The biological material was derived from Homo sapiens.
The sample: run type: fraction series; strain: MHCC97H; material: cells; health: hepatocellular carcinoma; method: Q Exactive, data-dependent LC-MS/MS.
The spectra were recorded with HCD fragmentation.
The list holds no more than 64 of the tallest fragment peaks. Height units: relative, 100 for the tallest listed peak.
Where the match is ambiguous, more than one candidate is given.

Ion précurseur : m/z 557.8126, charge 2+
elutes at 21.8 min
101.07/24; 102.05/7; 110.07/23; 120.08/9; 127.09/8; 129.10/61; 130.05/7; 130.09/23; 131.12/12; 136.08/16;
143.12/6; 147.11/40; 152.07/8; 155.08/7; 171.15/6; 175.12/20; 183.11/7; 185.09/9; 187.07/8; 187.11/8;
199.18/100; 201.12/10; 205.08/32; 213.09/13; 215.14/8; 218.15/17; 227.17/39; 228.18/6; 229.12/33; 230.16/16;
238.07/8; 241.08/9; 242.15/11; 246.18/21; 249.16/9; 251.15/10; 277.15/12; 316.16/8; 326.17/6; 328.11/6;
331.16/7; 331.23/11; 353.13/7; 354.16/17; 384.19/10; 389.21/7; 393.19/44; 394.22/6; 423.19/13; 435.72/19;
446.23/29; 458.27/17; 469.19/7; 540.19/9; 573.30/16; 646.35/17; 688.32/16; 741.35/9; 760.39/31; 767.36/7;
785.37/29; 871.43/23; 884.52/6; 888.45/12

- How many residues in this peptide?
  11 residues in total.

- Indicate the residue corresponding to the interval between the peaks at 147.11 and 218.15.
  Here the gap is 71.04, a match for alanine (A) with its residue mass of 71.04.

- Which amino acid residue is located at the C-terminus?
  Lysine, K.

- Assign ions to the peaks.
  {"147.11": "y1 +K", "218.15": "y2 +A", "389.21": "y4 +GN", "446.23": "y5 +G", "646.35": "y7 +SL", "760.39": "y8 +N", "888.45": "y9 +Q", "227.17": "b2 +IL", "129.10": "y1-H2O", "130.09": "y1-NH3", "201.12": "y2-NH3", "871.43": "y9-NH3", "435.72": "y9-H2O++", "199.18": "a2", "101.07": "immonium Q", "228.18": "b2 isotope"}

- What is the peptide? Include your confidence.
  1) ILQNSLGGNAK	near certain

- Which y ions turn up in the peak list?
  y1, y2, y4, y5, y7, y8 and y9.

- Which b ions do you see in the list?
  b2.

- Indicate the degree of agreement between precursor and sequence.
  Compared with the calculated m/z (557.8144), the error amounts to -3.2 ppm.